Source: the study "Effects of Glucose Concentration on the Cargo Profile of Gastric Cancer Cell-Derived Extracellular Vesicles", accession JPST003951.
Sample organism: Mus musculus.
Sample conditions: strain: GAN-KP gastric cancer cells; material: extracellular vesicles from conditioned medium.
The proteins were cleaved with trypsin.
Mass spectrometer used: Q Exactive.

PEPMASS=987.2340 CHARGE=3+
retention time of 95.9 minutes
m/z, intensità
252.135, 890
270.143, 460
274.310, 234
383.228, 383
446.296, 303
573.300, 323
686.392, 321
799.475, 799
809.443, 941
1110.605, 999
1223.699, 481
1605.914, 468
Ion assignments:
m/z 252.135: internal PAT-H2O
m/z 270.143: internal PAT
m/z 383.228: internal TLPA
m/z 446.296: y4
m/z 686.392: b7
m/z 799.475: b8
m/z 809.443: y7
m/z 1110.605: y10
m/z 1223.699: y11
m/z 1605.914: y15
Interpretation: LAMLSGILLGNGTLPATILTSLFTDSLVK (prob. 90%)
PTMs: none | Formula: C135H231N31O40S | Monoisotopic mass: 2958.6715 Da | Matched intensity: 92% | Bond coverage: 7 of 28 | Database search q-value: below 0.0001 | Taxon: Mus musculus | Stretches of unproven order: L1-I7, L9-L14, P15-I18, T20-L22, F23-D25, S26-K29